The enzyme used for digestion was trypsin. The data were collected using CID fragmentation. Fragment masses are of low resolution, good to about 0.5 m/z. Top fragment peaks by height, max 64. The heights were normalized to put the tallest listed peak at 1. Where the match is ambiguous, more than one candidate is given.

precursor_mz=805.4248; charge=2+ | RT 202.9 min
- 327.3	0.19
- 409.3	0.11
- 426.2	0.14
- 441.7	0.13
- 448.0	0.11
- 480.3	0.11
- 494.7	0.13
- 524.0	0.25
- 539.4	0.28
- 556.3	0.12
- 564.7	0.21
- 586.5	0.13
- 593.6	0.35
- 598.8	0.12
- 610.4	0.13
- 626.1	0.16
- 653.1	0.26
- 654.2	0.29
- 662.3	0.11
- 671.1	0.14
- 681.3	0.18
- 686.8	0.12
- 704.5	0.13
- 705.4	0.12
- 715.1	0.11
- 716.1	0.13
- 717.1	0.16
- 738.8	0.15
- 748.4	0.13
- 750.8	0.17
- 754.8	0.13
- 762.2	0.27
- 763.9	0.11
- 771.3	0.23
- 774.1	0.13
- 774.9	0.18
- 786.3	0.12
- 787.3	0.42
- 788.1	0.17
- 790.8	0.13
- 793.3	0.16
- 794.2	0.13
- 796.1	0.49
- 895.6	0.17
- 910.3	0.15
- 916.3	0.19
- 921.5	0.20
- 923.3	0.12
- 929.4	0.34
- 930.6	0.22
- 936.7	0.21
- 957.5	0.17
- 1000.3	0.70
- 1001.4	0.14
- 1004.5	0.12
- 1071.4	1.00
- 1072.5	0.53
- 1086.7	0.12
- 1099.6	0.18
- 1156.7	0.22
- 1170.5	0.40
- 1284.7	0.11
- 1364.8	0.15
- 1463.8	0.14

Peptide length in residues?
Number of residues: 14.

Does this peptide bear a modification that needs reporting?
Nope.

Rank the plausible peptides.
#1 LNVLVAAEFEDYVK (99%)

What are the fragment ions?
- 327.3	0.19 [b3+]
- 409.3	0.11 [y3+]
- 426.2	0.14 [?]
- 441.7	0.13 [?]
- 448.0	0.11 [?]
- 480.3	0.11 [?]
- 494.7	0.13 [?]
- 524.0	0.25 [y4+]
- 539.4	0.28 [b5+]
- 556.3	0.12 [?]
- 564.7	0.21 [?]
- 586.5	0.13 [?]
- 593.6	0.35 [?]
- 598.8	0.12 [?]
- 610.4	0.13 [b6+]
- 626.1	0.16 [?]
- 653.1	0.26 [y5+]
- 654.2	0.29 [?]
- 662.3	0.11 [?]
- 671.1	0.14 [?]
- 681.3	0.18 [b7+]
- 686.8	0.12 [?]
- 704.5	0.13 [?]
- 705.4	0.12 [?]
- 715.1	0.11 [?]
- 716.1	0.13 [?]
- 717.1	0.16 [?]
- 738.8	0.15 [?]
- 748.4	0.13 [?]
- 750.8	0.17 [?]
- 754.8	0.13 [?]
- 762.2	0.27 [?]
- 763.9	0.11 [?]
- 771.3	0.23 [?]
- 774.1	0.13 [?]
- 774.9	0.18 [?]
- 786.3	0.12 [?]
- 787.3	0.42 [?]
- 788.1	0.17 [?]
- 790.8	0.13 [?]
- 793.3	0.16 [b8-NH3+]
- 794.2	0.13 [?]
- 796.1	0.49 [p-H2O++]
- 895.6	0.17 [?]
- 910.3	0.15 [?]
- 916.3	0.19 [?]
- 921.5	0.20 [?]
- 923.3	0.12 [?]
- 929.4	0.34 [y7+]
- 930.6	0.22 [y7+ 13C]
- 936.7	0.21 [?]
- 957.5	0.17 [b9+]
- 1000.3	0.70 [y8+]
- 1001.4	0.14 [y8+ 13C]
- 1004.5	0.12 [?]
- 1071.4	1.00 [y9+]
- 1072.5	0.53 [y9+ 13C]
- 1086.7	0.12 [?]
- 1099.6	0.18 [?]
- 1156.7	0.22 [?]
- 1170.5	0.40 [y10+]
- 1284.7	0.11 [?]
- 1364.8	0.15 [?]
- 1463.8	0.14 [b13+]